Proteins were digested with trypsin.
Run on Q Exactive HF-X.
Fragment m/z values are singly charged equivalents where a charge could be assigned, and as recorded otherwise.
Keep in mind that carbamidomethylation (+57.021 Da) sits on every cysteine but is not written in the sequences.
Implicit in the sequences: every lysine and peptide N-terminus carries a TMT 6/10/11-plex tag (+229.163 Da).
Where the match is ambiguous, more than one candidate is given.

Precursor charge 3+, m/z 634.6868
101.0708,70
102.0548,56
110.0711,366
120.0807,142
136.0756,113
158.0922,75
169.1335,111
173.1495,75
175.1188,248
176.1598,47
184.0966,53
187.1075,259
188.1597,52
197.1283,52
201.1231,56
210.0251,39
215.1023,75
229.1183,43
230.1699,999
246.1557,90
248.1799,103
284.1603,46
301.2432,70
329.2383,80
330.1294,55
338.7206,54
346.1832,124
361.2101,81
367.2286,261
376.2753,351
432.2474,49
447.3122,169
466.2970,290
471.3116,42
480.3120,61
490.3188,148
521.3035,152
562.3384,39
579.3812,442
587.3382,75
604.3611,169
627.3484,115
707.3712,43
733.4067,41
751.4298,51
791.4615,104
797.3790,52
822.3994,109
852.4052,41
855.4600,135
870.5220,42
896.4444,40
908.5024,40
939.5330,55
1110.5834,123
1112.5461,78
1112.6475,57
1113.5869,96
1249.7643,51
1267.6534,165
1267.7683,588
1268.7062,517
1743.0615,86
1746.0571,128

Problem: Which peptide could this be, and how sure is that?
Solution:
  HVIPVSSSDFNNK - 99%

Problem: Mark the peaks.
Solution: cleaved tag (230.17), b(3) (579.38), imm H (110.07), y(1) (376.28), b(2) (466.30), b(1) (367.23), y(3) (604.36), y(2) (490.32), imm F (120.08), y(3)-NH3 (587.34), b(4)++ (338.72), y(4) (751.43), internal-PVS (284.16)

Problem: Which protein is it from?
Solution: Protein TASOR (TASOR, Q9UK61), residues 1119 to 1131.

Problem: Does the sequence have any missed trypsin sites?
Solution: No site was missed.

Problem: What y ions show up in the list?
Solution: y1, y2, y3 and y4.